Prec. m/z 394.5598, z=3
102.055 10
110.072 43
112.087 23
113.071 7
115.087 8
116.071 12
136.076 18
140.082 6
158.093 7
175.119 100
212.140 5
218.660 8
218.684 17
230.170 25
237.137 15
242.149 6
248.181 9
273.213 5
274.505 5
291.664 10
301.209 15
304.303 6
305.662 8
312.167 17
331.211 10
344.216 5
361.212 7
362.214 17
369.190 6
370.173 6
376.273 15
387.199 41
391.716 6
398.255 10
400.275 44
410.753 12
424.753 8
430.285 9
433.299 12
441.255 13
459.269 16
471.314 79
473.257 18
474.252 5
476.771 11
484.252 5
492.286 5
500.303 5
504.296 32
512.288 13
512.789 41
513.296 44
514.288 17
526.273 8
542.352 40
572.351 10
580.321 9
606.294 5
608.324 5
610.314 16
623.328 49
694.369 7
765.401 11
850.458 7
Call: (tmt)-NEHIQVGR, very strong
PTMs: a TMT 6/10/11-plex tag on the N-terminus; Formula: C47[13C]4H85N16[15N]O15; Precursor error: +5.1 ppm; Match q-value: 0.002; Observed mass: 1180.658 Da; Residues whose order the peaks leave open: V6-G7
Peaks accounted for:
ion	m/z
Imm-E	102.055
Imm-H	110.072
Imm-R-NH3	112.087
y1-NH3+	158.093
y1+	175.119
cleaved tag	230.170
b3++	305.662
y3+	331.211
b1+	344.216
y4-H2O+	441.255
y4+	459.269
b2+	473.257
y5+	572.351
b3+	610.314

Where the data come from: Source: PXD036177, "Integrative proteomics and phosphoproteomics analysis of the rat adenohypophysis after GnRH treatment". In terms of species, the sample is from Rattus norvegicus. Adenohypophysis lysed in 8 M urea, reduced, alkylated, trypsin digested, TMT labelled, high-pH reverse-phase fractionated, IMAC phosphopeptide enrichment; EASY-nLC 1200 nanoLC coupled to Q Exactive HF-X, DDA, MaxQuant. Conditions of this sample: material: adenohypophysis; multiplexed conditions: negative control and GnRH (gonadorelin) treated. The enzyme used for digestion was trypsin. These are HCD spectra.